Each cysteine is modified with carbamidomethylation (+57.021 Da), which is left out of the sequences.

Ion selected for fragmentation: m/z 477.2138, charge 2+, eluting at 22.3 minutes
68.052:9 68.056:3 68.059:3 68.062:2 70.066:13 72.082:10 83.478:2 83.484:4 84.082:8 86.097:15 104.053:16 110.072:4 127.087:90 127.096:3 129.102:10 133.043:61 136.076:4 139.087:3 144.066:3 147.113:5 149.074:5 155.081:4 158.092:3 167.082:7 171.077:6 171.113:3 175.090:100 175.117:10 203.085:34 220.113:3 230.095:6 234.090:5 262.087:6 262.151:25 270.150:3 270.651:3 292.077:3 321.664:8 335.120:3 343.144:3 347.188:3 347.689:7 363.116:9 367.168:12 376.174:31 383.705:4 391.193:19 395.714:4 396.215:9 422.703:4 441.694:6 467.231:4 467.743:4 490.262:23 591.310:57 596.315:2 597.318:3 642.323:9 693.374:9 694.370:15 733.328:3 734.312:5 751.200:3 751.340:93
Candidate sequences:
1. AMCTVESR (almost certain, 99%)
Calculated mass: 952.4106 Da | Precursor error: +2.5 ppm | Share of listed intensity explained: 63% | Bond coverage: 7 of 7 | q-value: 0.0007 | Neutral mass: 952.413 Da
Matched peaks: 175.090 = a2, 751.340 = y6, 133.043 = imm C(cam), 591.310 = y5, 203.085 = b2, 376.174 = y6(2+), 262.151 = y2, 490.262 = y4, 391.193 = y3, 104.053 = imm M, 367.168 = y6-H2O(2+), 175.117 = y1, 72.082 = imm V, 363.116 = b3, 262.087 = CT internal, 441.694 = y7(2+), 734.312 = y6-NH3, 234.090 = CT-CO internal, 733.328 = y6-H2O, 292.077 = MC internal, 335.120 = a3, 158.092 = y1-NH3

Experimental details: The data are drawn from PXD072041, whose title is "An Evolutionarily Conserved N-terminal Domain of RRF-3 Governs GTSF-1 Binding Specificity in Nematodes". The study's record names Caenorhabditis briggsae and Pristionchus pacificus. The study tests whether the nematode GTSF-1 binds the RNA-dependent RNA polymerase RRF-3, rather than PIWI, across nematode species, and maps the binding domain. Immunoprecipitation with mass spectrometry of GTSF-1 from gravid adult lysates of C. briggsae and P. pacificus was compared with rabbit IgG control pull-downs or gtsf-1 deletion animals, with 4 biological replicates. Gravid adult lysate immunoprecipitation; short SDS-PAGE run, in-gel trypsin digestion, StageTip desalting; nano-LC C18 94 min gradient on Q Exactive Plus, top 10 data-dependent acquisition, label-free quantification with MaxQuant. The sample: material: whole animals (gravid adults); genotype: wild type; treatment: IgG control (rabbit IgG); time: adult; extract: immunoprecipitation. The digest was prepared with trypsin. Fragmentation: HCD; instrument: Q Exactive Plus.